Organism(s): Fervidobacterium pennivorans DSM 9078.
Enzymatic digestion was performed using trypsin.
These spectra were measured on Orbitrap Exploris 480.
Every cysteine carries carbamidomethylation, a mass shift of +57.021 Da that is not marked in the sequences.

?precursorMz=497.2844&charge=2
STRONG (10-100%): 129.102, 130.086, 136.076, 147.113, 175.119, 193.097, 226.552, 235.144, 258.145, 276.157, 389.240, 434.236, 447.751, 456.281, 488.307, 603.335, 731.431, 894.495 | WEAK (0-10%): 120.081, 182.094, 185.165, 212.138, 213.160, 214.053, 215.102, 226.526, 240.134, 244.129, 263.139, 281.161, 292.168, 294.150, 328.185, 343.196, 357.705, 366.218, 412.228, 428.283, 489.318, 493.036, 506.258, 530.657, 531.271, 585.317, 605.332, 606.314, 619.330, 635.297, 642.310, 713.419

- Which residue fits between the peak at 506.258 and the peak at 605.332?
  Between the peaks lies a gap of 99.074, matching valine (V), for which the residue mass is 99.068.

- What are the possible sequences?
    VYKDVIEK - near certain

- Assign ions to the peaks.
  129.102 → y1-H2O
130.086 → y1-NH3
136.076 → immonium Y
147.113 → y1
185.165 → internal VI-CO
213.160 → internal VI
215.102 → internal DV
235.144 → a2
244.129 → internal KD
258.145 → y2-H2O
263.139 → b2
276.157 → y2
292.168 → internal YK
328.185 → internal DVI
343.196 → internal KDV
357.705 → y6-NH3^2+
366.218 → y6^2+
389.240 → y3
447.751 → y7^2+
456.281 → internal KDVI
488.307 → y4
506.258 → b4
603.335 → y5
605.332 → b5
713.419 → y6-H2O
731.431 → y6
894.495 → y7